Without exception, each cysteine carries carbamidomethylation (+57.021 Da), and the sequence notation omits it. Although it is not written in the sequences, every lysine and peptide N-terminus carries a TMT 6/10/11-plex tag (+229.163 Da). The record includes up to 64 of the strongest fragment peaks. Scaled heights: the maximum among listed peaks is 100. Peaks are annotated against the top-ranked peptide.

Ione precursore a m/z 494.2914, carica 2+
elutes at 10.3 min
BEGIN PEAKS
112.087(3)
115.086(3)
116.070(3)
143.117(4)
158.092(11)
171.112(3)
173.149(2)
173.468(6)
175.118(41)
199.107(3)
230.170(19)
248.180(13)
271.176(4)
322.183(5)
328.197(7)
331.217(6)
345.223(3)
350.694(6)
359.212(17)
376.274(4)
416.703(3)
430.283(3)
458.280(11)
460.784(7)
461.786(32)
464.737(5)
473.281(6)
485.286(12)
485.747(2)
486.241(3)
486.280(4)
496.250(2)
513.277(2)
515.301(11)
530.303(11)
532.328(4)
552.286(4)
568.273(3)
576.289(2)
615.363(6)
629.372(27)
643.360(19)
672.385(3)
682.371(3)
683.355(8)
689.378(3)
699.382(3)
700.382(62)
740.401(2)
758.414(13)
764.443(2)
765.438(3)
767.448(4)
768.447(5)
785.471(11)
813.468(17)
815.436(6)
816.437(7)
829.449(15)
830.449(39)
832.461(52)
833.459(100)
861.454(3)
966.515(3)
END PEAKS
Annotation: imm R-NH3 at 112.087; y(1)-NH3 at 158.092; y(1) at 175.118; intact tag at 230.170; y(2)-NH3 at 271.176; y(3)-NH3 at 328.197; a(1) at 331.217; y(3) at 345.223; b(1) at 359.212; a(2) at 430.283; b(2) at 458.280; y(4) at 473.281; parent-H2O 2+ at 485.286; y(5)-NH3 at 513.277; b(3) at 515.301; y(5) at 530.303; a(4) at 615.363; y(6) at 629.372; b(4) at 643.360; a(5) at 672.385; b(5)-H2O at 682.371; b(5)-NH3 at 683.355; b(5) at 700.382; a(6) at 785.471; b(6) at 813.468
Top hit: EVGQGIR [confident, 99%]
Elemental formula: C39[13C]4H75N12[15N]O13; Matched intensity: 46%; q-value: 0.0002; Organism: Chaetomium thermophilum; Residues whose order the peaks leave open: none

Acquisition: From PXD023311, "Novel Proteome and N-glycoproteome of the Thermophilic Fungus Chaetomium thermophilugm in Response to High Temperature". The sample analysed here came from Thermochaetoides thermophila. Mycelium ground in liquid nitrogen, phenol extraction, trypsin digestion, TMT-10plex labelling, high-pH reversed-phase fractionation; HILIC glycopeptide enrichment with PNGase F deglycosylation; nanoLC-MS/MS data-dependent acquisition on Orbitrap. Recorded for this sample: strain: CGMCC 3.17990; material: mycelium; medium: CCM medium; time: 3 days growth; temperature: 30, 50 and 55 °C mixed in one TMT set; fraction: 14. The protein sample was treated with trypsin for digestion. Mass spectrometer Q Exactive Plus, fragmentation HCD.